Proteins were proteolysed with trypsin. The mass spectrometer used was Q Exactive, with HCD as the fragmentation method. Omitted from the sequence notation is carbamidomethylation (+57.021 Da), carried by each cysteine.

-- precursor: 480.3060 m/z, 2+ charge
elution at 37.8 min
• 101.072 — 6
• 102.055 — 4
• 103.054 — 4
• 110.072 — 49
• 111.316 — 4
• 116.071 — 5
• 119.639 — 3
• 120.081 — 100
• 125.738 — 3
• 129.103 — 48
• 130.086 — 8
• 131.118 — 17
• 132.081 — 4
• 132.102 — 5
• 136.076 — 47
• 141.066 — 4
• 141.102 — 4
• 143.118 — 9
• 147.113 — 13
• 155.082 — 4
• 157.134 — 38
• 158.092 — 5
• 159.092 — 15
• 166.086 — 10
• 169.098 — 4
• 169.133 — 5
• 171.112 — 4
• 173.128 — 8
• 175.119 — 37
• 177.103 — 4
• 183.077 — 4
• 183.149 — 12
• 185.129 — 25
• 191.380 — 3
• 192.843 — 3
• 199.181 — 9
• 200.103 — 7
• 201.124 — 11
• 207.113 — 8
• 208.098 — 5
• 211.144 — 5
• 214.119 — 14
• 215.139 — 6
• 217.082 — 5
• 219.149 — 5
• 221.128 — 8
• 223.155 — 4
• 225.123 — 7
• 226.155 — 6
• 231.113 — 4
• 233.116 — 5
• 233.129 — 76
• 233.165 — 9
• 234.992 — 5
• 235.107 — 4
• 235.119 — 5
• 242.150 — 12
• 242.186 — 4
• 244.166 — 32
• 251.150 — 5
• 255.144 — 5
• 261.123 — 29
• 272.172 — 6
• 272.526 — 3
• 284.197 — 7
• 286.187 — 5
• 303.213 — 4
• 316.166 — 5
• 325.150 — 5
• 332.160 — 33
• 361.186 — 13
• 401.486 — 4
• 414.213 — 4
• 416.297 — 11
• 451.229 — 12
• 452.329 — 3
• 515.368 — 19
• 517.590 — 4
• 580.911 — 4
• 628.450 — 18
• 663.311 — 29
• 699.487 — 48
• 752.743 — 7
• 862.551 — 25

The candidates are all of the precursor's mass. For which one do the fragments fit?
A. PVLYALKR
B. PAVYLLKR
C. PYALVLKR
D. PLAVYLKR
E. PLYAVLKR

C, sequence PYALVLKR.

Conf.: 99%
Ions assigned: 175.119 y1 | 303.213 y2 | 416.297 y3 | 515.368 y4 | 628.450 y5 | 699.487 y6 | 862.551 y7 | 261.123 b2 | 332.160 b3 | 158.092 y1-NH3 | 286.187 y2-NH3 | 233.129 a2 | 284.197 internal ALV | 136.076 immonium Y